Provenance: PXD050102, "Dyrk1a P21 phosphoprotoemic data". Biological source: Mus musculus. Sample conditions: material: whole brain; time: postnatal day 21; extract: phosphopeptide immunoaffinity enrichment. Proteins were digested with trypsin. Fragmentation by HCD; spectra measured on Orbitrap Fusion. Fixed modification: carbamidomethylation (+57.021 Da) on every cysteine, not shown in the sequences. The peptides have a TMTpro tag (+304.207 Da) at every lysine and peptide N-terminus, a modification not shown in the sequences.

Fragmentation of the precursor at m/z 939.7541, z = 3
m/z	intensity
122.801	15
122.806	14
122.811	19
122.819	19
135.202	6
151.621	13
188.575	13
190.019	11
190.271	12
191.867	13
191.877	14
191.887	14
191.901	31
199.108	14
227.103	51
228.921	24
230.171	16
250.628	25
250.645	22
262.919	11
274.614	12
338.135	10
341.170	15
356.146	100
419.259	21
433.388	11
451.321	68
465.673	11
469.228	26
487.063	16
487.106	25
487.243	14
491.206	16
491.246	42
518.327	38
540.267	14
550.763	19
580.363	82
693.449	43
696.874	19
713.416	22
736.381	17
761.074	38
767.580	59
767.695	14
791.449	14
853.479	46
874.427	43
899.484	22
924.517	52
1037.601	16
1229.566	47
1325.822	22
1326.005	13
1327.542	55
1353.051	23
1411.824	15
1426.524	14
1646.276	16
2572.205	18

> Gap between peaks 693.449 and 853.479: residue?
Gap 160.030: cysteine (C) with carbamidomethylation, residue mass 160.031.

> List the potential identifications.
GESSAS[+79.9663]S[+79.9663]PEEPEEIACLEK (high, 90%)

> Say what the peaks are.
451.32	y1
580.36	y2
693.45	y3
853.48	y4
924.52	y5
1037.60	y6
696.87	y9^2+
736.38	b5
1327.54	b10-H3PO4
338.14	PEE-H2O internal
356.15	PEE internal
469.23	PEEI internal
540.27	PEEIA internal

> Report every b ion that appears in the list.
b5.

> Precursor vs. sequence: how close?
Calculated m/z 939.7527 implies an error of +1.5 ppm.

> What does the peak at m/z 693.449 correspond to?
At m/z 693.449: y3, corresponding to the last 3 residues (LEK), charge 1+.